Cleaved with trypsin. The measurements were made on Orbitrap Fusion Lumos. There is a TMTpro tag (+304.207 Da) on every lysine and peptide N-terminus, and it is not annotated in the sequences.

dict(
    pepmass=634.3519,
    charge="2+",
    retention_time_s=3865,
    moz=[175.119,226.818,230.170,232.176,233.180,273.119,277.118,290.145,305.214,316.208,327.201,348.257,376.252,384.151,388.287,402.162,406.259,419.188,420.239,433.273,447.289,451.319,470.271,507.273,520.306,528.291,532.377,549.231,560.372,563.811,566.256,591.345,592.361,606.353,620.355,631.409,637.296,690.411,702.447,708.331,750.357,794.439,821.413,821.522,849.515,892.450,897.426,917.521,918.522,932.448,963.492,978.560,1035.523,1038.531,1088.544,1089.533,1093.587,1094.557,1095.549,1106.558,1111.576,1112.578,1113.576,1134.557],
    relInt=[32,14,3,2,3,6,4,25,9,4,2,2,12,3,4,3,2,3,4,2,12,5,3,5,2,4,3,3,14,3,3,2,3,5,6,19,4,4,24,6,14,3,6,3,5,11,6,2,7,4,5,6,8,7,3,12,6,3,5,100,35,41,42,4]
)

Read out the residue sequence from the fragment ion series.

The precursor's neutral mass is 1266.689 Da, given m/z 634.3519 and charge 2+.

y series read C-terminus first; origin at water plus a proton (19.018):
y1 175.119: +156.101 = R
y2 290.145: +115.026 = D
y3 419.188: +129.043 = E
y4 566.256: +147.068 = F
y5 637.296: +71.040 = A
y6 708.331: +71.035 = A
y7 821.413: +113.082 = L/I
y8 892.450: +71.037 = A
From the last y ion to the whole peptide (MH+): 375.25 = A with the terminal +304.21

b series read N-terminus first; origin at a proton (1.007):
b1 376.252: +375.245 = A with the terminal +304.21
b2 447.289: +71.037 = A
b3 560.372: +113.083 = L/I
b4 631.409: +71.037 = A
b5 702.447: +71.038 = A
b6 849.515: +147.068 = F
b7 978.560: +129.045 = E
b8 1093.587: +115.027 = D
Interval from the last b ion to the full peptide (MH+ less H2O): 156.10 = R

The matched sequence, AALAAFEDR, has a theoretical mass of 1266.689 Da. Caveat: nothing in these steps tells L from I.

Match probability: 0.99
Fragment ions: [(175.12, "y1"), (273.12, "y2-NH3"), (290.15, "y2"), (305.21, "cleaved tag"), (327.20, "int(ALAA)"), (348.26, "a1"), (376.25, "b1"), (402.16, "y3-NH3"), (419.19, "y3"), (447.29, "b2"), (532.38, "a3"), (549.23, "y4-NH3"), (560.37, "b3"), (566.26, "y4"), (631.41, "b4"), (637.30, "y5"), (702.45, "b5"), (708.33, "y6"), (821.41, "y7"), (821.52, "a6"), (849.52, "b6"), (892.45, "y8"), (978.56, "b7"), (1093.59, "b8")]